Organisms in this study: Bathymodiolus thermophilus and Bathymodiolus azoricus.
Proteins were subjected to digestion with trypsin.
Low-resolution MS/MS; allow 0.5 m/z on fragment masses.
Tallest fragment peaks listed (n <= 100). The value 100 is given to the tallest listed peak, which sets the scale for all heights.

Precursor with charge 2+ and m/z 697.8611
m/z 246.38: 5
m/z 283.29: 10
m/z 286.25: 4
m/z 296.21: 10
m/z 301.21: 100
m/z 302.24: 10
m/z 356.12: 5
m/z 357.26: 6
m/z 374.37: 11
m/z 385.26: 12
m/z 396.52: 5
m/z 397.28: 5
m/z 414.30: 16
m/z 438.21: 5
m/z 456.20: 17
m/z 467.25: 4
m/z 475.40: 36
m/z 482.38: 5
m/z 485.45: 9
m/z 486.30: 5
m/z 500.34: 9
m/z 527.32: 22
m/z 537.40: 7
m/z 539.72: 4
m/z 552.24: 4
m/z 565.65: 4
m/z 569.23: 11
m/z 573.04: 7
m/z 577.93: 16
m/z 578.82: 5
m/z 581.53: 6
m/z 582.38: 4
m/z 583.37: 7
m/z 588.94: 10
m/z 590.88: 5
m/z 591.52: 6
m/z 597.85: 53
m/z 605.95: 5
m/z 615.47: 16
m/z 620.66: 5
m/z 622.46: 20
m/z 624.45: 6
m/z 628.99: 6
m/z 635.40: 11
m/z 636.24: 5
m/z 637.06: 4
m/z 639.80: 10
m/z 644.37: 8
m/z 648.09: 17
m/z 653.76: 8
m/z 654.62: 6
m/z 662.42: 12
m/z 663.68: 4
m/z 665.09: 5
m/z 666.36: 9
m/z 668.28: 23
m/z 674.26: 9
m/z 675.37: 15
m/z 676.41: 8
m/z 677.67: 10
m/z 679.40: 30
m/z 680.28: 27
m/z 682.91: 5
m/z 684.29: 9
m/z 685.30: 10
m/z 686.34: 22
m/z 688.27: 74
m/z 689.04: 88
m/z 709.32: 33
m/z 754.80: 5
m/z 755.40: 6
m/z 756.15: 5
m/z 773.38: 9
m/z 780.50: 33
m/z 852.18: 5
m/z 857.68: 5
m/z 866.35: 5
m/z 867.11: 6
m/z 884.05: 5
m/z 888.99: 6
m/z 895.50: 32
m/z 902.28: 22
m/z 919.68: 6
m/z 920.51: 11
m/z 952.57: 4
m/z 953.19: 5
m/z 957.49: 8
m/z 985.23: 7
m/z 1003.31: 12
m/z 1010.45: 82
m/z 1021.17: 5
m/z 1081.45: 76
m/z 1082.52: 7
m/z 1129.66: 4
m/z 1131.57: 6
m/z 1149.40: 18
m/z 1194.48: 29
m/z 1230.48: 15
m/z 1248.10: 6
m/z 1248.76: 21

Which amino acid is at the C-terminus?
It is lysine (K).

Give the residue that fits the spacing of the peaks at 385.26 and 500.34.
The distance between the peaks is 115.08, which fits the residue mass of aspartate (D), 115.03.

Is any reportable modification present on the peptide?
No, there is none to report.

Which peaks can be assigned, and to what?
246.38 -> y2 +VK; 374.37 -> y3 +Q; 475.40 -> y4 +T; 622.46 -> y5 +F; 709.32 -> y6 +S; 780.50 -> y7 +A; 895.50 -> y8 +D; 1010.45 -> y9 +D; 1081.45 -> y10 +A; 1194.48 -> y11 +I; 597.85 -> y11++; 385.26 -> b4; 500.34 -> b5 +D; 615.47 -> b6 +D; 686.34 -> b7 +A; 773.38 -> b8 +S; 920.51 -> b9 +F; 1149.40 -> b11 +TQ; 1248.76 -> b12 +V; 296.21 -> b3-H2O; 482.38 -> b5-H2O; 668.28 -> b7-H2O; 755.40 -> b8-H2O; 1131.57 -> b11-H2O; 1230.48 -> b12-H2O; 286.25 -> a3; 689.04 -> p-H2O++; 1082.52 -> y10 isotope

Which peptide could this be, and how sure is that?
* VTIADDASFTQVK (99%)

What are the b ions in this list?
b4, b5, b6, b7, b8, b9, b11 and b12.

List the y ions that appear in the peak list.
y2, y3, y4, y5, y6, y7, y8, y9, y10 and y11.

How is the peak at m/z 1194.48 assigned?
Peak at m/z 1194.48, assigned y11: the last 11 residues (IADDASFTQVK), charge 1+.

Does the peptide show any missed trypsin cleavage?
It has none.